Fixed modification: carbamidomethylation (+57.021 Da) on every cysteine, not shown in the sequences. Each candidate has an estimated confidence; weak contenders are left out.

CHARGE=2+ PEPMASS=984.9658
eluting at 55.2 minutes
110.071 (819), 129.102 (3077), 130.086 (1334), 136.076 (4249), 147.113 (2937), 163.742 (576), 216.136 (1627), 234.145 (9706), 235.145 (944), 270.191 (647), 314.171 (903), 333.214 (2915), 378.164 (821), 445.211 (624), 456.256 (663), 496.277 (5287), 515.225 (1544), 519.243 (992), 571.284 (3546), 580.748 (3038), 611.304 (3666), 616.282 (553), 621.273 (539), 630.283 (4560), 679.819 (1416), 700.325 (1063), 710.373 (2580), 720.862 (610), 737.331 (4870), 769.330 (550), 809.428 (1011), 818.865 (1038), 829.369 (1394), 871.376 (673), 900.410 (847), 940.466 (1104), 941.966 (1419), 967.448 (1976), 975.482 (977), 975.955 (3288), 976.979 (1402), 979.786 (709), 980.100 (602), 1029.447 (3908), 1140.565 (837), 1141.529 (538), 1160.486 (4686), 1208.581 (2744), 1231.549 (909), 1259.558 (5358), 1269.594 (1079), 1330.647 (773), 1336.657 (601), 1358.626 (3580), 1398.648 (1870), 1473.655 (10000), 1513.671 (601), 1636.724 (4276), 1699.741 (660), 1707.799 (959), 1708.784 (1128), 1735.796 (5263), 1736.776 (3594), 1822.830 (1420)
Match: LRGEDEEAEMVVDYVSK
Probability: 0.99
Modifications: none | Chemical formula: C83H133N21O32S | Theoretical neutral mass: 1967.9146 Da | Error: +1.2 ppm | Intensity explained: 82% | Bonds covered: 14 of 16 | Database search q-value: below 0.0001 | From protein: Mitochondrial 10-formyltetrahydrofolate dehydrogenase (Aldh1l2, Q8K009) | Protein positions: 416-432 | Organism: Mus musculus | Measured neutral mass: 1967.917 Da | Order not fixed by the main ion series: L1-R2, G3-E4
Matched peaks:
110.071 (819) = unknown, 129.102 (3077) = y1-H2O, 130.086 (1334) = y1-NH3, 136.076 (4249) = immonium Y, 147.113 (2937) = y1, 163.742 (576) = unknown, 216.136 (1627) = y2-H2O, 234.145 (9706) = y2, 235.145 (944) = unknown, 270.191 (647) = b2, 314.171 (903) = int VVD, 333.214 (2915) = y3, 378.164 (821) = int VDY, 445.211 (624) = int MVVD, 456.256 (663) = b4, 496.277 (5287) = y4, 515.225 (1544) = b9++, 519.243 (992) = unknown, 571.284 (3546) = b5, 580.748 (3038) = b10++, 611.304 (3666) = y5, 616.282 (553) = unknown, 621.273 (539) = b11-H2O++, 630.283 (4560) = b11++, 679.819 (1416) = b12++, 700.325 (1063) = b6, 710.373 (2580) = y6, 720.862 (610) = unknown, 737.331 (4870) = b13++, 769.330 (550) = unknown, 809.428 (1011) = unknown, 818.865 (1038) = b14++, 829.369 (1394) = b7, 871.376 (673) = unknown, 900.410 (847) = b8, 940.466 (1104) = unknown, 941.966 (1419) = unknown, 967.448 (1976) = unknown, 975.482 (977) = unknown, 975.955 (3288) = parent-H2O++, 976.979 (1402) = unknown, 979.786 (709) = unknown, 980.100 (602) = unknown, 1029.447 (3908) = b9, 1140.565 (837) = y10, 1141.529 (538) = unknown, 1160.486 (4686) = b10, 1208.581 (2744) = unknown, 1231.549 (909) = unknown, 1259.558 (5358) = b11, 1269.594 (1079) = y11, 1330.647 (773) = unknown, 1336.657 (601) = unknown, 1358.626 (3580) = b12, 1398.648 (1870) = y12, 1473.655 (10000) = b13, 1513.671 (601) = y13, 1636.724 (4276) = b14, 1699.741 (660) = y15, 1707.799 (959) = a15, 1708.784 (1128) = unknown, 1735.796 (5263) = b15, 1736.776 (3594) = unknown, 1822.830 (1420) = b16

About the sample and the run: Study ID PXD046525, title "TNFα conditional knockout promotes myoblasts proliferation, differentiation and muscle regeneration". Source organism: Mus musculus. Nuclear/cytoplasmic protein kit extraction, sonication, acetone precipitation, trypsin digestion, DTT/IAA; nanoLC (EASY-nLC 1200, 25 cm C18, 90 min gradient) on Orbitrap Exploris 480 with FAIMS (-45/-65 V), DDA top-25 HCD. Conditions of this sample: material: primary myoblasts; genotype: floxed control (Tnf flox); time: 2 days differentiation; extract: cytoplasmic protein fraction. Peptides were generated by digestion with trypsin. Spectra were recorded on Orbitrap Exploris 480 using HCD fragmentation.